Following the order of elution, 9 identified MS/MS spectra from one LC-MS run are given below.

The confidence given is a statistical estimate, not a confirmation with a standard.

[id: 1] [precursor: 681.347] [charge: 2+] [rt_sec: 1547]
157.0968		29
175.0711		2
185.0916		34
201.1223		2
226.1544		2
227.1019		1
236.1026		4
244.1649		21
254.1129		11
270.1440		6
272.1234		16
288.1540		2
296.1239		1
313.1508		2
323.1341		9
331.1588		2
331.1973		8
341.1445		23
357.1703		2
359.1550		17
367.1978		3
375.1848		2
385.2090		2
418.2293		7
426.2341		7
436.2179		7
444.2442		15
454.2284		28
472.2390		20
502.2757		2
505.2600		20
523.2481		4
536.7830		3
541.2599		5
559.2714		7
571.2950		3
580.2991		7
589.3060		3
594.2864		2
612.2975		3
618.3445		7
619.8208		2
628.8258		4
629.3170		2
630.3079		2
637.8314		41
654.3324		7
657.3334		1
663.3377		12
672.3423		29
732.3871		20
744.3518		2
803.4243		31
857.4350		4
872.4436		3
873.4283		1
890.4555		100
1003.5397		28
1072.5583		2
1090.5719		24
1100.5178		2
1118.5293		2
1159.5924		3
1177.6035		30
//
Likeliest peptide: SPSSLSANISSSPK (confidence 99%)
Mods: none; Molecular formula: C56H96N16O23
Marked peaks: 157.0968 a2+ | 175.0711 SS internal | 185.0916 b2+ | 201.1223 SL internal | 226.1544 y2-H2O+ | 244.1649 y2+ | 254.1129 b3-H2O+ | 270.1440 SSL-H2O internal | 272.1234 b3+ | 288.1540 SSL internal | 331.1588 a4+ | 331.1973 y3+ | 341.1445 b4-H2O+ | 359.1550 b4+ | 375.1848 SSLS internal | 385.2090 PSSL internal | 418.2293 y4+ | 444.2442 a5+ | 454.2284 b5-H2O+ | 472.2390 b5+ | 502.2757 y10++ | 505.2600 y5+ | 536.7830 y11-H2O++ | 541.2599 b6-H2O+ | 559.2714 b6+ | 580.2991 y12-H2O++ | 589.3060 y12++ | 612.2975 b7-H2O+ | 618.3445 y6+ | 628.8258 y13-H2O++ | 629.3170 y13-NH3++ | 630.3079 b7+ | 637.8314 y13++ | 672.3423 parent-H2O++ | 732.3871 y7+ | 744.3518 b8+ | 803.4243 y8+ | 857.4350 b9+ | 872.4436 y9-H2O+ | 873.4283 y9-NH3+ | 890.4555 y9+ | 1003.5397 y10+ | 1072.5583 y11-H2O+ | 1090.5719 y11+ | 1100.5178 b12-H2O+ | 1118.5293 b12+ | 1159.5924 y12-H2O+ | 1177.6035 y12+

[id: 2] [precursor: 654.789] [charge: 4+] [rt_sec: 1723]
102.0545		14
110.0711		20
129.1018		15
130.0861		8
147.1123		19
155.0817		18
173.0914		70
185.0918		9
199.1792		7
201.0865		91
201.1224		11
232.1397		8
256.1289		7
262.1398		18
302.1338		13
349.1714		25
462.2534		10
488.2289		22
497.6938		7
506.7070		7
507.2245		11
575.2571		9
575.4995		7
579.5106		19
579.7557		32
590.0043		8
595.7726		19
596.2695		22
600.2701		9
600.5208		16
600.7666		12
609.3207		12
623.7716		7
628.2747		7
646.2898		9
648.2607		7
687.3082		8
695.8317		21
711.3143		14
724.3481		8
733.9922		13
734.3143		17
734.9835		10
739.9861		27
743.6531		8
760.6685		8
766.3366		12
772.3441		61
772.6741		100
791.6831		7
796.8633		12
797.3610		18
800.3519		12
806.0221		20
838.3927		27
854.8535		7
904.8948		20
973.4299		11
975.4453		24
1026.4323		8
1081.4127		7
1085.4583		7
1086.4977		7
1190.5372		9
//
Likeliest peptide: AETPSANHSESDSLSQHNDFLSDK (confidence 99%)
Mods: none; Molecular formula: C107H162N32O45
Marked peaks: 102.0545 immonium E | 110.0711 immonium H | 129.1018 y1-H2O+ | 130.0861 y1-NH3+ | 147.1123 y1+ | 173.0914 a2+ | 185.0918 PS internal | 201.0865 b2+ | 201.1224 SL internal | 256.1289 PSA internal | 262.1398 y2+ | 302.1338 b3+ | 349.1714 y3+ | 462.2534 y4+ | 488.2289 y8++ | 579.5106 y21++++ | 595.7726 y10++ | 596.2695 y10++ isotope | 609.3207 y5+ | 648.2607 b13-H2O++ | 687.3082 y18+++ | 695.8317 y12++ | 724.3481 y6+ | 739.9861 y20+++ | 772.3441 y21+++ | 772.6741 y21+++ isotope | 796.8633 y14++ | 797.3610 y14++ isotope | 806.0221 y22+++ | 838.3927 y7+ | 904.8948 y16++ | 973.4299 y17++ | 975.4453 y8+ | 1086.4977 y9-NH3+ | 1190.5372 y10+

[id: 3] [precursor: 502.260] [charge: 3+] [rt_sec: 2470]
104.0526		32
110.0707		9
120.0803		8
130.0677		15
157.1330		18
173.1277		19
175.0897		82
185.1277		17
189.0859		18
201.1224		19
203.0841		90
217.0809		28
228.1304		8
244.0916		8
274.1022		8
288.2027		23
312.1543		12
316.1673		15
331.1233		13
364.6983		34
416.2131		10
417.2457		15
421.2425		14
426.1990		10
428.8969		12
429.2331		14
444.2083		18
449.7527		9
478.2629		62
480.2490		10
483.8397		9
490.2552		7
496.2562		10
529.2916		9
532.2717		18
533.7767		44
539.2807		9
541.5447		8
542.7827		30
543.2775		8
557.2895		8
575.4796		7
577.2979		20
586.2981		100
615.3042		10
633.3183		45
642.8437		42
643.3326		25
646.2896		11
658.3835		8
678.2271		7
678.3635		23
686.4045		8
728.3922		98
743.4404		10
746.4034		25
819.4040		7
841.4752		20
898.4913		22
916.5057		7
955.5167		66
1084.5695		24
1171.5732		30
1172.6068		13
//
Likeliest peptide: MAISEGGLLTDEIR (confidence 99%)
Mods: none; Molecular formula: C63H109N17O23S
Marked peaks: 104.0526 immonium M | 157.1330 AI-CO internal | 173.1277 IS-CO internal | 175.0897 a2+ | 185.1277 AI internal | 189.0859 SE-CO internal | 201.1224 IS internal | 203.0841 b2+ | 217.0809 SE internal | 244.0916 EGG internal | 274.1022 SEG internal | 288.2027 y2+ | 316.1673 b3+ | 331.1233 SEGG internal | 364.6983 y6-H2O++ | 417.2457 y3+ | 421.2425 y7-H2O++ | 449.7527 y8-H2O++ | 478.2629 y9-H2O++ | 496.2562 parent-H2O+++ | 532.2717 y4+ | 542.7827 y10-H2O++ | 543.2775 y10-NH3++ | 586.2981 y11-H2O++ | 615.3042 y5-H2O+ | 633.3183 y5+ | 642.8437 y12-H2O++ | 643.3326 y12-NH3++ | 646.2896 b7+ | 678.3635 y13-H2O++ | 728.3922 y6-H2O+ | 746.4034 y6+ | 841.4752 y7-H2O+ | 898.4913 y8-H2O+ | 916.5057 y8+ | 955.5167 y9-H2O+ | 1084.5695 y10-H2O+

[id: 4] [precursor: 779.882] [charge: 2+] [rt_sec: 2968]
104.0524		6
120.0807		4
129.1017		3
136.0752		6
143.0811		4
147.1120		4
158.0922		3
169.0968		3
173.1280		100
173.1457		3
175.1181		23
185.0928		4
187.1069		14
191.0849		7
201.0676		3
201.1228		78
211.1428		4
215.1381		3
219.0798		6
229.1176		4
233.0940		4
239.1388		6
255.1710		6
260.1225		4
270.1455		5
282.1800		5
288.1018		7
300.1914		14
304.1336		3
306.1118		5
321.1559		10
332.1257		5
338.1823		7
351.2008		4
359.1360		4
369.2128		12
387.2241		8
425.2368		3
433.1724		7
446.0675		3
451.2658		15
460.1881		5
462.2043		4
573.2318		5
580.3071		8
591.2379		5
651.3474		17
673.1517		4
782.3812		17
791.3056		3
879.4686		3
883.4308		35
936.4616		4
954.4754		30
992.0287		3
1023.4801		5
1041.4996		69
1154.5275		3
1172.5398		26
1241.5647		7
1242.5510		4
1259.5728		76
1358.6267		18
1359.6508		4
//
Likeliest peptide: SLVSMSATMAEIYR (confidence 99%)
Mods: none; Molecular formula: C66H111N17O22S2
Marked peaks: 104.0524 immonium M | 136.0752 immonium Y | 158.0922 y1-NH3+ | 169.0968 VS-H2O internal | 173.1280 a2+ | 175.1181 y1+ | 187.1069 VS internal | 191.0849 SM-CO internal | 201.0676 SM-H2O internal | 201.1228 b2+ | 219.0798 SM internal | 233.0940 TM internal | 260.1225 SAT internal | 282.1800 b3-H2O+ | 288.1018 SMS-H2O internal | 300.1914 b3+ | 304.1336 ATM internal | 306.1118 SMS internal | 321.1559 y2-NH3+ | 332.1257 MAE internal | 338.1823 y2+ | 369.2128 b4-H2O+ | 387.2241 b4+ | 433.1724 TMAE internal | 451.2658 y3+ | 580.3071 y4+ | 651.3474 y5+ | 782.3812 y6+ | 883.4308 y7+ | 936.4616 y8-H2O+ | 954.4754 y8+ | 1023.4801 y9-H2O+ | 1041.4996 y9+ | 1154.5275 y10-H2O+ | 1172.5398 y10+ | 1241.5647 y11-H2O+ | 1242.5510 y11-NH3+ | 1259.5728 y11+

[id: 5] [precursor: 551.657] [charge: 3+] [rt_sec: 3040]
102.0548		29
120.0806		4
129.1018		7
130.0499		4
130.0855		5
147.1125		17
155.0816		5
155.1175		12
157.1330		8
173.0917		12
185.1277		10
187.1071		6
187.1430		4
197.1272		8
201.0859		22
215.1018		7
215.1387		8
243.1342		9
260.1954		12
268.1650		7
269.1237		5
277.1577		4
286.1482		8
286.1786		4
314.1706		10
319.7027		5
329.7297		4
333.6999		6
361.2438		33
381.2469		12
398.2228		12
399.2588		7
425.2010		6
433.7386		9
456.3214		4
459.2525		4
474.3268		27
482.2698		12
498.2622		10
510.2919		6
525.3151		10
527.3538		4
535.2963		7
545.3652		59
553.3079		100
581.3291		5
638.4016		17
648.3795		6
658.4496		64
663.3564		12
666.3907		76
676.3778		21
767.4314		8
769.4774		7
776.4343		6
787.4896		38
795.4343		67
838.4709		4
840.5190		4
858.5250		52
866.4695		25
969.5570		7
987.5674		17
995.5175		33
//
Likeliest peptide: ERPVALEAELALTLK (confidence 99%)
Mods: none; Molecular formula: C74H129N19O23
Marked peaks: 102.0548 a1+ | 129.1018 y1-H2O+ | 130.0855 y1-NH3+ | 147.1125 y1+ | 157.1330 AL-CO internal | 173.0917 EA-CO internal | 185.1277 AL internal | 187.1430 LT-CO internal | 197.1272 PV internal | 201.0859 EA internal | 215.1387 LT internal | 243.1342 LE internal | 260.1954 y2+ | 268.1650 PVA internal | 269.1237 b2-NH3+ | 277.1577 b5++ | 286.1482 b2+ | 314.1706 ALE internal | 329.7297 y6++ | 333.6999 b6++ | 361.2438 y3+ | 381.2469 PVAL internal | 398.2228 b7++ | 399.2588 LALT internal | 433.7386 b8++ | 456.3214 y4-H2O+ | 474.3268 y4+ | 482.2698 b4+ | 498.2622 b9++ | 510.2919 PVALE internal | 525.3151 a5+ | 527.3538 y5-H2O+ | 535.2963 b5-H2O+ | 545.3652 y5+ | 553.3079 b5+ | 581.3291 PVALEA internal | 638.4016 a6+ | 648.3795 b6-H2O+ | 658.4496 y6+ | 666.3907 b6+ | 769.4774 y7-H2O+ | 787.4896 y7+ | 795.4343 b7+ | 838.4709 a8+ | 840.5190 y8-H2O+ | 858.5250 y8+ | 866.4695 b8+ | 969.5570 y9-H2O+ | 987.5674 y9+ | 995.5175 b9+

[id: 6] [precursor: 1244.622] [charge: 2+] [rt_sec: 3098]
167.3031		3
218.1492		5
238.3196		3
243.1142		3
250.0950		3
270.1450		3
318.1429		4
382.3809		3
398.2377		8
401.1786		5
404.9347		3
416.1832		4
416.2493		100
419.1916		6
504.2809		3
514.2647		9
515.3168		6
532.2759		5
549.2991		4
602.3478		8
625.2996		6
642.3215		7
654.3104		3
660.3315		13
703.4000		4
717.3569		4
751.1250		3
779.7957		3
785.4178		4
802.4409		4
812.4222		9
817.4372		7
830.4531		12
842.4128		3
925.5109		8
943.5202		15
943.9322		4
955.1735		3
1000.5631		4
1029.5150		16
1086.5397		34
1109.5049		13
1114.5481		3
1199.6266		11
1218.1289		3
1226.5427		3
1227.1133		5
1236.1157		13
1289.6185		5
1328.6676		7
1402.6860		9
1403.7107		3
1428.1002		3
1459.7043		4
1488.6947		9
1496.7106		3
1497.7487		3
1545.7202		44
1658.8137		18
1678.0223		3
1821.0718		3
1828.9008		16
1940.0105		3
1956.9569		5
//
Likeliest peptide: GPYTLQGLLGC[+57.0215]ELGPDNTSVPTAK (confidence 99%)
Mods: carbamidomethylation on C11; Molecular formula: C108H174N28O37S
Marked peaks: 218.1492 y2+ | 270.1450 PTA internal | 318.1429 b3+ | 398.2377 y4-H2O+ | 401.1786 b4-H2O+ | 416.2493 y4+ | 419.1916 b4+ | 504.2809 a5+ | 514.2647 b5-H2O+ | 515.3168 y5+ | 532.2759 b5+ | 602.3478 y6+ | 642.3215 b6-H2O+ | 660.3315 b6+ | 703.4000 y7+ | 717.3569 b7+ | 812.4222 b8-H2O+ | 817.4372 y8+ | 925.5109 b9-H2O+ | 943.5202 b9+ | 1029.5150 y10+ | 1086.5397 y11+ | 1199.6266 y12+ | 1236.1157 parent-NH3++ | 1289.6185 b12+ | 1328.6676 y13+ | 1402.6860 b13+ | 1459.7043 b14+ | 1488.6947 y14+ | 1545.7202 y15+ | 1658.8137 y16+ | 1828.9008 y18+ | 1956.9569 y19+

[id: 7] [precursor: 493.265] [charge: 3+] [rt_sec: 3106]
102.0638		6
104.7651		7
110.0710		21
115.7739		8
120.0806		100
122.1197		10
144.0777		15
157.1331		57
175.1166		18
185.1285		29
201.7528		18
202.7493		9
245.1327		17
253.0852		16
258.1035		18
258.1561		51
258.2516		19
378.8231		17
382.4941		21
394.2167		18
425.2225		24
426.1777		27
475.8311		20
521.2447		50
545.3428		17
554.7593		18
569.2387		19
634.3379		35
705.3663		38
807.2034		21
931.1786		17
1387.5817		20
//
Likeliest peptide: ALAALDAFALNMTR (confidence 90%)
Mods: none; Molecular formula: C65H108N18O19S
Marked peaks: 120.0806 immonium F | 157.1331 a2+ | 175.1166 y1+ | 185.1285 b2+ | 258.1561 y2-H2O+ | 521.2447 y4+ | 634.3379 y5+ | 705.3663 y6+

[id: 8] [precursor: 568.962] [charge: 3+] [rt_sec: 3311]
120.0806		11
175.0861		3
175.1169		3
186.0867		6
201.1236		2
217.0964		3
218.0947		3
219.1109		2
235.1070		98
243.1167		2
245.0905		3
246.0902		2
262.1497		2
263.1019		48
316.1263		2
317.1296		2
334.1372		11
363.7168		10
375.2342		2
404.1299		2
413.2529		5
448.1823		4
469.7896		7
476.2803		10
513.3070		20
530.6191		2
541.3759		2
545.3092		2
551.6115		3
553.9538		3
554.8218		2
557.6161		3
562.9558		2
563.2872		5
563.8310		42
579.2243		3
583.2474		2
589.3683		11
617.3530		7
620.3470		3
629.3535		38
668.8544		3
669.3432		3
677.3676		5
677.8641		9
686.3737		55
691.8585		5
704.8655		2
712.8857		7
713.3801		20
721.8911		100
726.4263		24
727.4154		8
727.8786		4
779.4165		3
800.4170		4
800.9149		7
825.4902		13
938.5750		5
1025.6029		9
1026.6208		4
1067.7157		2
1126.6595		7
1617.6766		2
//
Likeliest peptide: DFANMTSLVHLTLSR (confidence 99%)
Mods: none; Molecular formula: C74H121N21O23S
Marked peaks: 120.0806 immonium F | 175.1169 y1+ | 186.0867 AN internal | 201.1236 SL internal | 218.0947 NM-CO internal | 219.1109 FA internal | 235.1070 a2+ | 245.0905 b2-H2O+ | 246.0902 NM internal | 262.1497 y2+ | 263.1019 b2+ | 316.1263 b3-H2O+ | 317.1296 ANM internal | 334.1372 b3+ | 363.7168 y6++ | 375.2342 y3+ | 413.2529 y7++ | 448.1823 b4+ | 469.7896 y8++ | 476.2803 y4+ | 513.3070 y9++ | 530.6191 y14+++ | 554.8218 y10-H2O++ | 562.9558 parent-H2O+++ | 563.2872 parent-NH3+++ | 563.8310 y10++ | 579.2243 b5+ | 589.3683 y5+ | 620.3470 y11-H2O++ | 629.3535 y11++ | 677.3676 y12-H2O++ | 677.8641 y12-NH3++ | 686.3737 y12++ | 712.8857 y13-H2O++ | 713.3801 y13-NH3++ | 721.8911 y13++ | 726.4263 y6+ | 825.4902 y7+ | 938.5750 y8+ | 1025.6029 y9+ | 1126.6595 y10+

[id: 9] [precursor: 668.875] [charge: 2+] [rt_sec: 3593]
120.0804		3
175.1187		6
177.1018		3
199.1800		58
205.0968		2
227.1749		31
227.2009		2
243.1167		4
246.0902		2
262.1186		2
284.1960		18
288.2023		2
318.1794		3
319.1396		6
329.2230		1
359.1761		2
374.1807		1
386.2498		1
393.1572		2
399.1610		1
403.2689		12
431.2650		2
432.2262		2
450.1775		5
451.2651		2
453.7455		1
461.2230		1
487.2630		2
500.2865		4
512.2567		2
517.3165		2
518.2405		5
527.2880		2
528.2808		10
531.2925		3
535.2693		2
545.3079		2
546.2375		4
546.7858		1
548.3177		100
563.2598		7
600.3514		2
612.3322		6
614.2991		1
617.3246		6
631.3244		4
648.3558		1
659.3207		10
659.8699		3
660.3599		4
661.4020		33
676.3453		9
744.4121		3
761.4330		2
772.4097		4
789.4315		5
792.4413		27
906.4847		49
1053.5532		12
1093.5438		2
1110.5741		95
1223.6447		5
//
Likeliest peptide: LLGFNMIPYLR (confidence 99%)
Mods: none; Molecular formula: C64H101N15O14S
Marked peaks: 120.0804 immonium F | 175.1187 y1+ | 177.1018 GF-CO internal | 199.1800 a2+ | 205.0968 GF internal | 227.1749 b2+ | 246.0902 NM internal | 262.1186 FN internal | 284.1960 b3+ | 288.2023 y2+ | 318.1794 LGF internal | 319.1396 GFN internal | 359.1761 NMI internal | 393.1572 FNM internal | 403.2689 a4+ | 431.2650 b4+ | 432.2262 LGFN internal | 450.1775 GFNM internal | 451.2651 y3+ | 453.7455 y7++ | 528.2808 b5-NH3+ | 531.2925 y4-NH3+ | 545.3079 b5+ | 548.3177 y4+ | 612.3322 y10++ | 648.3558 a6+ | 659.3207 b6-NH3+ | 659.8699 parent-H2O++ | 660.3599 parent-NH3++ | 661.4020 y5+ | 676.3453 b6+ | 761.4330 a7+ | 772.4097 b7-NH3+ | 789.4315 b7+ | 792.4413 y6+ | 906.4847 y7+ | 1053.5532 y8+ | 1093.5438 y9-NH3+ | 1110.5741 y9+

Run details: Recorded for this sample: run type: standard. Fragmented by HCD. No biological sample was used; the peptides were synthesised.